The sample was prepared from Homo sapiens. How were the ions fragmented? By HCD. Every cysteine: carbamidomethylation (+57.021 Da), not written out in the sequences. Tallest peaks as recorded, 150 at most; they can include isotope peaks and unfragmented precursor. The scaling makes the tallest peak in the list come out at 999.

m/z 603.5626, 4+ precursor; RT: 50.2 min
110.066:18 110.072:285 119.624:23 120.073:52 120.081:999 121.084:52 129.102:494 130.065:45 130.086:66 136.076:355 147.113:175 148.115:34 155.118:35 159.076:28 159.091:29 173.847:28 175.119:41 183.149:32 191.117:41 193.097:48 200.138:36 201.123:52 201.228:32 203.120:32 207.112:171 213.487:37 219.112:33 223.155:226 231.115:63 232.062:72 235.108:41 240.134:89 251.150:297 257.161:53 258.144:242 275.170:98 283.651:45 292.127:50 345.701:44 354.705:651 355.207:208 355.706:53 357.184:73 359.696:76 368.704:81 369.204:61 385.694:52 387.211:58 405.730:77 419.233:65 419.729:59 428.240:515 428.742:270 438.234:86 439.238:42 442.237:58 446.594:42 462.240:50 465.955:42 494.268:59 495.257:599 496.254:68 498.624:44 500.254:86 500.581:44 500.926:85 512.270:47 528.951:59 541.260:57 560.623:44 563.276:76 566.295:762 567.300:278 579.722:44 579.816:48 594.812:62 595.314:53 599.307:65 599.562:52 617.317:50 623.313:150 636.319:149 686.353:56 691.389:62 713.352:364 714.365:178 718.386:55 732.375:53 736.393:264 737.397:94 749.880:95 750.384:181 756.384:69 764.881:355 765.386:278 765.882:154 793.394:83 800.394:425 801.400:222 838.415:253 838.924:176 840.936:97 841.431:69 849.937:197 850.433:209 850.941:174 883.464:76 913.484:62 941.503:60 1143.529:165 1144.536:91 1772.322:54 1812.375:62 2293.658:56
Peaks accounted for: H immonium = 110.07, F immonium = 120.08, F immonium 13C = 121.08, y1-H2O = 129.10, y1-NH3 = 130.09, Y immonium = 136.08, y1 = 147.11, y1 13C = 148.12, internal GT = 159.08, internal FA-CO = 191.12, internal TV = 201.12, internal SF-CO = 207.11, internal FA = 219.11, a2 = 223.16, internal SF = 235.11, b2 = 251.15, y2-H2O = 257.16, y2-NH3 = 258.14, y2 = 275.17, y5^2 = 283.65, internal YQ = 292.13, y6^2 = 357.18, b6-H2O^2 = 359.70, b6^2 = 368.70, b6^2 13C = 369.20, y3 = 438.23, y3 13C = 439.24, b7^2 = 442.24, b8-NH3^2 = 462.24, b4 = 494.27, y4 = 495.26, b13^3 = 500.25, b9-H2O^2 = 512.27, y5 = 566.30, y5 13C = 567.30, p-NH3^4 = 599.31, p-NH3^4 13C = 599.56, b5 = 623.31, y11^2 = 636.32, y6 = 713.35, b6-H2O = 718.39, b6 = 736.39, b6 13C = 737.40, b13^2 = 749.88, y14^2 = 764.88, y14^2 13C = 765.39, y14^2 13C2 = 765.88, y7 = 800.39, y7 13C = 801.40, y15^2 = 838.42, y15^2 13C = 838.92, b15-H2O^2 = 840.94, b15-H2O^2 13C = 841.43, b15^2 = 849.94, b15^2 13C = 850.43, b15^2 13C2 = 850.94, b7 = 883.46, y8 = 913.48, y10 = 1143.53, y10 13C = 1144.54
Ranked matches:
  HIKDELFGTVKDDLSFAGYQK: 0.98
PTMs: none; Precursor mass error: +1.8 ppm; Share of listed intensity explained: 70%; Protein: Twinfilin-2 (TWF2, Q6IBS0); Taxon: Homo sapiens